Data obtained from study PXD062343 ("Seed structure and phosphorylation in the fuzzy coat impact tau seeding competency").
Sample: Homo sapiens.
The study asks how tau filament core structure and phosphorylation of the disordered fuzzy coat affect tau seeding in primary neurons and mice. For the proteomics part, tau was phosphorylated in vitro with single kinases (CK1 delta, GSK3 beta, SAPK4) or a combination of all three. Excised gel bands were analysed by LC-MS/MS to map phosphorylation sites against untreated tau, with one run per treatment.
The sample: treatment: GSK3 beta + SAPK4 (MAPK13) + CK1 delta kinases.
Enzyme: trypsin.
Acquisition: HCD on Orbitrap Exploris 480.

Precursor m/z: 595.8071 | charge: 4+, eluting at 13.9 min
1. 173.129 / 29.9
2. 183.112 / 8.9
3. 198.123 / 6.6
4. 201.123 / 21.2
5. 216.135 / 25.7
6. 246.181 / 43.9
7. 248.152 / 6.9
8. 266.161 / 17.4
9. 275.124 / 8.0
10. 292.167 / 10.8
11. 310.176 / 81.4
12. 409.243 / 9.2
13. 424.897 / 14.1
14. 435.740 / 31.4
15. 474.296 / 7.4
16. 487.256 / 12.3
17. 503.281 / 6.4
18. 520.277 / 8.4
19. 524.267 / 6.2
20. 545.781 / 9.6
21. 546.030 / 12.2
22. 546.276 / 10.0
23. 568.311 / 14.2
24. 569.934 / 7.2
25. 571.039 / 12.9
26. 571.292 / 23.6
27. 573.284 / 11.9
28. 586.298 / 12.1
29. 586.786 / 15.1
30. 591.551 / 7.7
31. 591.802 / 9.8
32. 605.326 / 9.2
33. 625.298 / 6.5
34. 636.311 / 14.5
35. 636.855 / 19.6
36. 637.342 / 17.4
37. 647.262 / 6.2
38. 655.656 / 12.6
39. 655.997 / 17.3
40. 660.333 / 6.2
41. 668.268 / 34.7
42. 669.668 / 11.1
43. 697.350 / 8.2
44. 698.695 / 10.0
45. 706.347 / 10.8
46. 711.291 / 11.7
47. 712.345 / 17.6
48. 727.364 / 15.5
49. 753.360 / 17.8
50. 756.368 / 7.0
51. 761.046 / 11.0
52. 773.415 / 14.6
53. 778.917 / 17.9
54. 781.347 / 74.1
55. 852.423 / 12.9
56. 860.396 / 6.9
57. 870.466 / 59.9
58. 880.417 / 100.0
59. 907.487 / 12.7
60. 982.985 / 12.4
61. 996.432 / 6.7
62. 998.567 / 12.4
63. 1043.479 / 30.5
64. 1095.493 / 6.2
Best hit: VTSKC(+47.98)GSLGNIHHKPGGGQVEVK, 90%
Modifications: trioxidation on C5
Calculated monoisotopic mass: 2379.1965 Da
Mass error: +1.2 ppm
Intensity explained: 41%
Backbone bonds with an ion: 13 of 22
Observed mass: 2379.199 Da
Matched peaks:
1. 173.129 / 29.9 "a2"
2. 183.112 / 8.9 "b2-H2O"
3. 198.123 / 6.6 "unknown"
4. 201.123 / 21.2 "b2"
5. 216.135 / 25.7 "unknown"
6. 246.181 / 43.9 "y2"
7. 248.152 / 6.9 "unknown"
8. 266.161 / 17.4 "unknown"
9. 275.124 / 8.0 "b5-H2O^2"
10. 292.167 / 10.8 "unknown"
11. 310.176 / 81.4 "unknown"
12. 409.243 / 9.2 "unknown"
13. 424.897 / 14.1 "y12^3"
14. 435.740 / 31.4 "y9^2"
15. 474.296 / 7.4 "y4"
16. 487.256 / 12.3 "unknown"
17. 503.281 / 6.4 "unknown"
18. 520.277 / 8.4 "unknown"
19. 524.267 / 6.2 "unknown"
20. 545.781 / 9.6 "unknown"
21. 546.030 / 12.2 "unknown"
22. 546.276 / 10.0 "unknown"
23. 568.311 / 14.2 "y11^2"
24. 569.934 / 7.2 "unknown"
25. 571.039 / 12.9 "y22^4"
26. 571.292 / 23.6 "y22^4 13C"
27. 573.284 / 11.9 "unknown"
28. 586.298 / 12.1 "unknown"
29. 586.786 / 15.1 "unknown"
30. 591.551 / 7.7 "prec-NH3^4"
31. 591.802 / 9.8 "prec-NH3^4 13C"
32. 605.326 / 9.2 "y18^3"
33. 625.298 / 6.5 "unknown"
34. 636.311 / 14.5 "b19^3"
35. 636.855 / 19.6 "unknown"
36. 637.342 / 17.4 "unknown"
37. 647.262 / 6.2 "unknown"
38. 655.656 / 12.6 "y19^3"
39. 655.997 / 17.3 "unknown"
40. 660.333 / 6.2 "unknown"
41. 668.268 / 34.7 "unknown"
42. 669.668 / 11.1 "unknown"
43. 697.350 / 8.2 "unknown"
44. 698.695 / 10.0 "unknown"
45. 706.347 / 10.8 "unknown"
46. 711.291 / 11.7 "b7"
47. 712.345 / 17.6 "b21^3"
48. 727.364 / 15.5 "y21^3"
49. 753.360 / 17.8 "unknown"
50. 756.368 / 7.0 "unknown"
51. 761.046 / 11.0 "y22^3"
52. 773.415 / 14.6 "y8"
53. 778.917 / 17.9 "y15^2"
54. 781.347 / 74.1 "unknown"
55. 852.423 / 12.9 "b17-H2O^2"
56. 860.396 / 6.9 "unknown"
57. 870.466 / 59.9 "y9"
58. 880.417 / 100.0 "unknown"
59. 907.487 / 12.7 "y18^2"
60. 982.985 / 12.4 "y19^2"
61. 996.432 / 6.7 "unknown"
62. 998.567 / 12.4 "y10"
63. 1043.479 / 30.5 "unknown"
64. 1095.493 / 6.2 "unknown"